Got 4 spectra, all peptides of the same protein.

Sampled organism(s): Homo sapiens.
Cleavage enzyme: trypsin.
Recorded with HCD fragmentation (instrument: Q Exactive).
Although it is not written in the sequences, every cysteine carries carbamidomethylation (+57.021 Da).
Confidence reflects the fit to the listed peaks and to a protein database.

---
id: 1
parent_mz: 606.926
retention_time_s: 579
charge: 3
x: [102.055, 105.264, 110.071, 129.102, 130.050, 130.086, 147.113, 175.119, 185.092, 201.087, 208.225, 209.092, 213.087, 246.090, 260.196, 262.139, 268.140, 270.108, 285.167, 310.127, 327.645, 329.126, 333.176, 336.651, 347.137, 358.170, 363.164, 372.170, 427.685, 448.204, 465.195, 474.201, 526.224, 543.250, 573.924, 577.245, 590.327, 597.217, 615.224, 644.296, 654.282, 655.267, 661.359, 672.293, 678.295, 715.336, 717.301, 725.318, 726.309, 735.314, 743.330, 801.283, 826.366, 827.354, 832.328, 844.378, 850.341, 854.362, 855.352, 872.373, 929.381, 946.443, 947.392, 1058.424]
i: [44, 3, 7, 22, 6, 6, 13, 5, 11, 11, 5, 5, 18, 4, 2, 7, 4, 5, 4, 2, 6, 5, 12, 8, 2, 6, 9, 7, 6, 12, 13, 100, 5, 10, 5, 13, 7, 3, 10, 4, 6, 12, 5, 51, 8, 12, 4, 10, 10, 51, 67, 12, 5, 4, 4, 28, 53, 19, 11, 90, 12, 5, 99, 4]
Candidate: QREEQ(deam)AEPDGTEDADK
Certainty: 98%
Lower-ranked matches: none close
Peak labels: 102.055 imm(E) | 129.102 y1-H2O | 130.086 y1-NH3 | 147.113 y1 | 185.092 internal PD-CO | 201.087 internal Q(deam)A | 213.087 internal PD | 262.139 y2 | 268.140 b2-NH3 | 270.108 internal PDG | 285.167 b2 | 327.645 b5-H2O 2+ | 333.176 y3 | 336.651 b5 2+ | 363.164 b6-H2O 2+ | 372.170 b6 2+ | 427.685 b7-H2O 2+ | 448.204 y4 | 465.195 y9-H2O 2+ | 474.201 y9 2+ | 526.224 b4-NH3 | 543.250 b4 | 577.245 y5 | 615.224 internal PDGTED | 644.296 a5 | 654.282 b5-H2O | 655.267 b5-NH3 | 672.293 b5 | 678.295 y6 | 715.336 a6 | 717.301 y7-H2O | 725.318 b6-H2O | 726.309 b6-NH3 | 735.314 y7 | 743.330 b6 | 832.328 y8-H2O | 844.378 a7 | 850.341 y8 | 854.362 b7-H2O | 855.352 b7-NH3 | 872.373 b7 | 929.381 y9-H2O | 947.392 y9 | 1058.424 y10-H2O

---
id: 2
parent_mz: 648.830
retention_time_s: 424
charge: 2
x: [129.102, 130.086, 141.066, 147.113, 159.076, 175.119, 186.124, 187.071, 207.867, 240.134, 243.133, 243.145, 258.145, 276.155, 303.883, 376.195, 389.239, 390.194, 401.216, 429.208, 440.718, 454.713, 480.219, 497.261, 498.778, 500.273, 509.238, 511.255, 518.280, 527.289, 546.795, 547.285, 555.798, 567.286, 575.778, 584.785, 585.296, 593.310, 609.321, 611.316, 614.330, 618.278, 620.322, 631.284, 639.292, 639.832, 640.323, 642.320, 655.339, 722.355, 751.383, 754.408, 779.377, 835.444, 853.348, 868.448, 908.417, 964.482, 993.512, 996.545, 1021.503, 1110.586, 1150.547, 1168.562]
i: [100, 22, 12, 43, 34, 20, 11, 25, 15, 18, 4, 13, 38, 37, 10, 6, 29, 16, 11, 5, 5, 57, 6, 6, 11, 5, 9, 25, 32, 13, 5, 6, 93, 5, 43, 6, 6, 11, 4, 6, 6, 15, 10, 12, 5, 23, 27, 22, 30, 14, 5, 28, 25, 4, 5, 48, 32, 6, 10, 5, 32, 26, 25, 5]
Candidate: GEGGKNVHELEK
Certainty: 99%
Lower-ranked matches: none close
Peak labels: 129.102 y1-H2O | 130.086 y1-NH3 | 147.113 y1 | 159.076 a2 | 186.124 internal GK | 187.071 b2 | 243.133 internal EL | 243.145 internal KN | 258.145 y2-H2O | 276.155 y2 | 389.239 y3 | 390.194 b8 2+ | 401.216 a5 | 429.208 b5 | 454.713 b9 2+ | 480.219 internal NVHE | 498.778 y8 2+ | 500.273 y4-H2O | 509.238 internal HELE | 511.255 b10 2+ | 518.280 y4 | 527.289 y9 2+ | 546.795 y10-H2O 2+ | 547.285 y10-NH3 2+ | 555.798 y10 2+ | 575.778 b11 2+ | 611.316 y11-H2O 2+ | 620.322 y11 2+ | 642.320 b7 | 655.339 y5 | 751.383 a8 | 754.408 y6 | 779.377 b8 | 868.448 y7 | 908.417 b9 | 993.512 a10 | 996.545 y8 | 1021.503 b10 | 1110.586 y10 | 1150.547 b11

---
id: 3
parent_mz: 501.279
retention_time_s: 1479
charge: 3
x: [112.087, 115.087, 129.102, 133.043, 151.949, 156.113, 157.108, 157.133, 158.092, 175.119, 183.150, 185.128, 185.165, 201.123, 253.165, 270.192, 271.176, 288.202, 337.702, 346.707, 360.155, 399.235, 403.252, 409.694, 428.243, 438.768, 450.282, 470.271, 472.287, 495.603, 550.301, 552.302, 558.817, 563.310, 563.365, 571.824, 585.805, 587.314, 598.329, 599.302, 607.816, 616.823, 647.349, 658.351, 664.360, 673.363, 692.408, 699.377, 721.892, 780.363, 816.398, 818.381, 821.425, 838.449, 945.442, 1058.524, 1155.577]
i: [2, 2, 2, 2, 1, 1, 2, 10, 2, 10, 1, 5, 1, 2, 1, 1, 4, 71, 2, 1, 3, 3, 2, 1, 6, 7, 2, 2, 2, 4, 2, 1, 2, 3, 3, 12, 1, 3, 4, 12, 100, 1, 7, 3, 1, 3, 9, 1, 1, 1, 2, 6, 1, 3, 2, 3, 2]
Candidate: RLEAQTRPFDIR
Certainty: 99%
Lower-ranked matches: none close
Peak labels: 112.087 imm(R-NH3) | 157.108 y1-H2O | 158.092 y1-NH3 | 175.119 y1 | 253.165 b2-NH3 | 270.192 b2 | 271.176 y2-NH3 | 288.202 y2 | 360.155 internal PFD | 399.235 b3 | 428.243 b7 2+ | 470.271 b4 | 495.603 p-NH3 3+ | 550.301 y4 | 552.302 y9 2+ | 598.329 b5 | 599.302 b10-NH3 2+ | 607.816 b10 2+ | 616.823 y10 2+ | 647.349 y5 | 664.360 b11 2+ | 673.363 y11 2+ | 699.377 b6 | 838.449 b7-NH3

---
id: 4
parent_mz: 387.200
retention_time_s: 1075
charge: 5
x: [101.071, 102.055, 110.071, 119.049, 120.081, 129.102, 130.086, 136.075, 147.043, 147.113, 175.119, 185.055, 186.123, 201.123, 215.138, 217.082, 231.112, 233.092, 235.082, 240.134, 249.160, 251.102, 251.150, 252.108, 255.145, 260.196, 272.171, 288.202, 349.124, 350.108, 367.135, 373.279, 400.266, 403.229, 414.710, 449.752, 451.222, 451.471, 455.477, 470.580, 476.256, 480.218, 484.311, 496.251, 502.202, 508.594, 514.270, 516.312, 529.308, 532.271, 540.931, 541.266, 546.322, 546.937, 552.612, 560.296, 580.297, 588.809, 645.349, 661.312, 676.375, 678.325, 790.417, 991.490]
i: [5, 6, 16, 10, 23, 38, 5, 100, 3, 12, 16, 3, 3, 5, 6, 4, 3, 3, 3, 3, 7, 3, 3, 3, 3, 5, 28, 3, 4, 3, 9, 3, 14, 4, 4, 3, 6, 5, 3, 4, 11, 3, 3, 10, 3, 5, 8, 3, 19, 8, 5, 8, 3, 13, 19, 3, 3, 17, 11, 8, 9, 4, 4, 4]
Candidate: LYDNHLGKSNNFQ(deam)KPR
Certainty: 99%
Lower-ranked matches: none close
Peak labels: 110.071 imm(H) | 120.081 imm(F) | 136.075 imm(Y) | 175.119 y1 | 186.123 internal GK | 249.160 a2 | 251.150 internal HL | 252.108 internal NH | 255.145 y2-NH3 | 272.171 y2 | 367.135 internal DNH | 400.266 y3 | 476.256 y12 3+ | 480.218 internal DNHL | 496.251 y8 2+ | 514.270 y13 3+ | 529.308 y4 | 552.612 y14 3+ | 560.296 y9 2+ | 580.297 y10-NH3 2+ | 588.809 y10 2+ | 645.349 y11 2+ | 676.375 y5 | 790.417 y6 | 991.490 y8

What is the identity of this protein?
Myosin-6 (MYH6, P13533).